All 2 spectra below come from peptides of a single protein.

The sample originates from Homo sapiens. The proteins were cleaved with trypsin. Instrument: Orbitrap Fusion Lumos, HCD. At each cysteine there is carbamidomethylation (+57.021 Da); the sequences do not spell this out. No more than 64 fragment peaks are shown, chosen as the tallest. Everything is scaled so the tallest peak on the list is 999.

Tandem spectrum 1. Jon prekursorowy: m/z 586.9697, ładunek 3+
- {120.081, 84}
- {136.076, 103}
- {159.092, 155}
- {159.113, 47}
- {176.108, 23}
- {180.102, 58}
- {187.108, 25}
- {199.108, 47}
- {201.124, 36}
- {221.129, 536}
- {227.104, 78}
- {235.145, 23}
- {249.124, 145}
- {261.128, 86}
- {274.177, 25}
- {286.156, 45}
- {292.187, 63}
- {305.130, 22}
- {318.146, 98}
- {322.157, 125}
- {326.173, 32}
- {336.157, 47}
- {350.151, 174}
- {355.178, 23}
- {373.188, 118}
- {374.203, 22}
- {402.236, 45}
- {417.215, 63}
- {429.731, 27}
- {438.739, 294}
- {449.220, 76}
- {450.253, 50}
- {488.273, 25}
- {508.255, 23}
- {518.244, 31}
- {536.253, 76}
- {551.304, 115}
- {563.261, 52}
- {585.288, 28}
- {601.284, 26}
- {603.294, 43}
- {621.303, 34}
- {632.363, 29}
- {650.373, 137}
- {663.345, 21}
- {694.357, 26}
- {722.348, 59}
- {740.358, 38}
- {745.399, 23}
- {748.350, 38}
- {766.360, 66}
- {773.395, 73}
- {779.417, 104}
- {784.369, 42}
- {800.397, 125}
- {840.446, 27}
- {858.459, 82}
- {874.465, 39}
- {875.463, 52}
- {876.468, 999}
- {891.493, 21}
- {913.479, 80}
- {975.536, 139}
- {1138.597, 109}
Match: TFSVWYVPEVTGTHK(+8) (0.99)
Assignments:
- {120.081, 84} imm(F)
- {136.076, 103} imm(Y)
- {159.092, 155} imm(W)
- {159.113, 47} internal-SV-CO
- {176.108, 23} ?
- {180.102, 58} ?
- {187.108, 25} internal-SV
- {199.108, 47} internal-PE-CO
- {201.124, 36} internal-VT
- {221.129, 536} a2+
- {227.104, 78} internal-PE
- {235.145, 23} ?
- {249.124, 145} b2+
- {261.128, 86} ?
- {274.177, 25} y2-H2O+
- {286.156, 45} internal-VW
- {292.187, 63} y2+
- {305.130, 22} ?
- {318.146, 98} b3-H2O+
- {322.157, 125} internal-WY-CO
- {326.173, 32} internal-VPE
- {336.157, 47} b3+
- {350.151, 174} internal-WY
- {355.178, 23} internal-SVW-H2O
- {373.188, 118} internal-SVW
- {374.203, 22} ?
- {402.236, 45} ?
- {417.215, 63} b4-H2O+
- {429.731, 27} y8-H2O++
- {438.739, 294} y8++
- {449.220, 76} internal-VWY
- {450.253, 50} y4+
- {488.273, 25} y9++
- {508.255, 23} ?
- {518.244, 31} ?
- {536.253, 76} internal-SVWY
- {551.304, 115} y5+
- {563.261, 52} ?
- {585.288, 28} internal-PEVTGT
- {601.284, 26} ?
- {603.294, 43} b5-H2O+
- {621.303, 34} b5+
- {632.363, 29} y6-H2O+
- {650.373, 137} y6+
- {663.345, 21} ?
- {694.357, 26} ?
- {722.348, 59} ?
- {740.358, 38} ?
- {745.399, 23} ?
- {748.350, 38} ?
- {766.360, 66} b6-H2O+
- {773.395, 73} ?
- {779.417, 104} y7+
- {784.369, 42} b6+
- {800.397, 125} ?
- {840.446, 27} ?
- {858.459, 82} y8-H2O+
- {874.465, 39} ?
- {875.463, 52} ?
- {876.468, 999} y8+
- {891.493, 21} ?
- {913.479, 80} ?
- {975.536, 139} y9+
- {1138.597, 109} y10+

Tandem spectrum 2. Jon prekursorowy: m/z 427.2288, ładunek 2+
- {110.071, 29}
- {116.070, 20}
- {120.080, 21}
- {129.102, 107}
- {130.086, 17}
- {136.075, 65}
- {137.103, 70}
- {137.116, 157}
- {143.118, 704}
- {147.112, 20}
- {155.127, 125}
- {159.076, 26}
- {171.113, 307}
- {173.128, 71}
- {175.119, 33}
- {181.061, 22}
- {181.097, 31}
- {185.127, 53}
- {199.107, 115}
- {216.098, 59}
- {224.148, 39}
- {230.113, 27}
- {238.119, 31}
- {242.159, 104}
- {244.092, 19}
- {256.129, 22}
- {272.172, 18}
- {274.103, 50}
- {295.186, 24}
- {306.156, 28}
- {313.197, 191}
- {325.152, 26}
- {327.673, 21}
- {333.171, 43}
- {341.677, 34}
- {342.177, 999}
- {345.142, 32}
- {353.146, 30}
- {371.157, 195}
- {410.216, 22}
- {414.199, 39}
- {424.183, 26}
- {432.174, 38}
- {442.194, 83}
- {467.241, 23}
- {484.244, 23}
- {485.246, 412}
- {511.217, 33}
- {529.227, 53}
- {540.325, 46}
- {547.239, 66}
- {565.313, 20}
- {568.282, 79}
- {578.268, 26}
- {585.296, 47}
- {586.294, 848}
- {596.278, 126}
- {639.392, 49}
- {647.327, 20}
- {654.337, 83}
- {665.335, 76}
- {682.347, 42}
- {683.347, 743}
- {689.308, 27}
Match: AVPTGDASK(+8) (0.99)
Assignments:
- {110.071, 29} ?
- {116.070, 20} ?
- {120.080, 21} ?
- {129.102, 107} ?
- {130.086, 17} ?
- {136.075, 65} ?
- {137.103, 70} ?
- {137.116, 157} y1-H2O+
- {143.118, 704} a2+
- {147.112, 20} ?
- {155.127, 125} y1+
- {159.076, 26} internal-TG
- {171.113, 307} b2+
- {173.128, 71} ?
- {175.119, 33} ?
- {181.061, 22} ?
- {181.097, 31} internal-PT-H2O
- {185.127, 53} ?
- {199.107, 115} internal-PT
- {216.098, 59} ?
- {224.148, 39} y2-H2O+
- {230.113, 27} ?
- {238.119, 31} internal-PTG-H2O
- {242.159, 104} y2+
- {244.092, 19} internal-GDA
- {256.129, 22} internal-PTG
- {272.172, 18} ?
- {274.103, 50} internal-TGD
- {295.186, 24} y3-H2O+
- {306.156, 28} ?
- {313.197, 191} y3+
- {325.152, 26} ?
- {327.673, 21} ?
- {333.171, 43} y7-H2O++
- {341.677, 34} ?
- {342.177, 999} y7++
- {345.142, 32} internal-TGDA
- {353.146, 30} ?
- {371.157, 195} internal-PTGD
- {410.216, 22} y4-H2O+
- {414.199, 39} ?
- {424.183, 26} ?
- {432.174, 38} ?
- {442.194, 83} internal-PTGDA
- {467.241, 23} ?
- {484.244, 23} ?
- {485.246, 412} y5+
- {511.217, 33} ?
- {529.227, 53} internal-PTGDAS
- {540.325, 46} ?
- {547.239, 66} ?
- {565.313, 20} ?
- {568.282, 79} y6-H2O+
- {578.268, 26} ?
- {585.296, 47} ?
- {586.294, 848} y6+
- {596.278, 126} ?
- {639.392, 49} ?
- {647.327, 20} ?
- {654.337, 83} ?
- {665.335, 76} y7-H2O+
- {682.347, 42} ?
- {683.347, 743} y7+
- {689.308, 27} ?

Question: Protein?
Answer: Filamin-A (FLNA, P21333).